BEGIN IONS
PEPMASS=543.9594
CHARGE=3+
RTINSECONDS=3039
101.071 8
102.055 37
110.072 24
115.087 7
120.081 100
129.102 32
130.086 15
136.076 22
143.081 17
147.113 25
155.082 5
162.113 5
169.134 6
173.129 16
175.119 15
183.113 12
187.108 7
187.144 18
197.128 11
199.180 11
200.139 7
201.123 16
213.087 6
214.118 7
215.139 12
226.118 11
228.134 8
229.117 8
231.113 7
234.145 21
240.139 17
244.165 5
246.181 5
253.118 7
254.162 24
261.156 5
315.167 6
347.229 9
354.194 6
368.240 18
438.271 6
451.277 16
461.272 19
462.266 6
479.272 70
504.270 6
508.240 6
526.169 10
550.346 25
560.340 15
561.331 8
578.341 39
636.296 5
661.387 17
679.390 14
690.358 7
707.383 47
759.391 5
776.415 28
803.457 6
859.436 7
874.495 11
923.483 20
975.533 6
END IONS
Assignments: 120.08 is F immonium; 479.27 is b(4); 707.38 is b(6); 578.34 is b(5); 102.06 is E immonium; 129.10 is y(1)-H2O; 776.42 is y(7); 147.11 is y(1); 550.35 is a(5); 254.16 is b(2); 234.15 is y(2); 923.48 is y(8); 461.27 is y(4); 661.39 is y(6); 240.14 is b(4)++; 173.13 is int(TV-CO); 201.12 is int(TV); 451.28 is a(4); 130.09 is y(1)-NH3; 560.34 is y(5); 679.39 is a(6); 183.11 is int(TV-H2O); 226.12 is int(PQ); 347.23 is y(3); 229.12 is int(VE); 228.13 is int(QV); 101.07 is Q immonium; 214.12 is int(VN); 690.36 is b(6)-NH3; 200.14 is int(QV-CO); 315.17 is int(TVN); 354.19 is b(6)++; 759.39 is y(7)-NH3
Proposed sequence: RPPQVEFN[Deamidated]TVNLSK (near certain, 99%)
Modified residues: deamidation on N8
Calculated mass: 1628.8522 Da
Error: +2.5 ppm
Explained intensity: 71%
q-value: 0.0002
From protein: Protein panoramix (Panx, Q9W2H9)
Order not shown by the fragments: R1-P2, P3-Q4

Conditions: Origin (species): Drosophila melanogaster. Proteins were proteolysed with trypsin. Fragmentation was carried out by HCD, with Q Exactive as the instrument.